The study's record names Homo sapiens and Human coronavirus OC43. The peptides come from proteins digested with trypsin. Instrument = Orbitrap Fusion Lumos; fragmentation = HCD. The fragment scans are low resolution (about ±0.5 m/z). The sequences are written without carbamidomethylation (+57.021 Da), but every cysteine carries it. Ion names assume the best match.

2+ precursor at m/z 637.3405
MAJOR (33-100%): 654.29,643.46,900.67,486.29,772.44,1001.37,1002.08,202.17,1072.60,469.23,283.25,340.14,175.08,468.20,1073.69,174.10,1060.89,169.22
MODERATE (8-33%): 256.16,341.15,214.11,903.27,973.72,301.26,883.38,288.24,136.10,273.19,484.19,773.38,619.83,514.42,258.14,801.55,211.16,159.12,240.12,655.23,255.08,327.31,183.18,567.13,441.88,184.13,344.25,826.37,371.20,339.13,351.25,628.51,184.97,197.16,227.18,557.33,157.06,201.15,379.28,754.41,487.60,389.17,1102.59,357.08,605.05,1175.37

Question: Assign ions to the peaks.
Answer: 157.06 y(1)-H2O+ | 174.10 a(2)+ | 175.08 y(1)+ | 202.17 b(2)+ | 255.08 b(3)-H2O+ | 256.16 b(3)-NH3+ | 273.19 b(3)+ | 288.24 y(2)+ | 357.08 b(4)-NH3+ | 484.19 b(5)-H2O+ | 514.42 y(4)+ | 628.51 parent-H2O++ | 643.46 y(5)+ | 754.41 y(6)-H2O+ | 772.44 y(6)+ | 773.38 y(6)+ isotope | 900.67 y(7)+ | 1001.37 y(8)+ | 1072.60 y(9)+ | 1073.69 y(9)+ isotope

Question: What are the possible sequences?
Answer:
  NSATQEELLLR: 0.99

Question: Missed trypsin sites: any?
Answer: There are none.

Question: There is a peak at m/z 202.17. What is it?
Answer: The ion b(2)+ accounts for m/z 202.17: the first 2 residues (NS), charge 1+.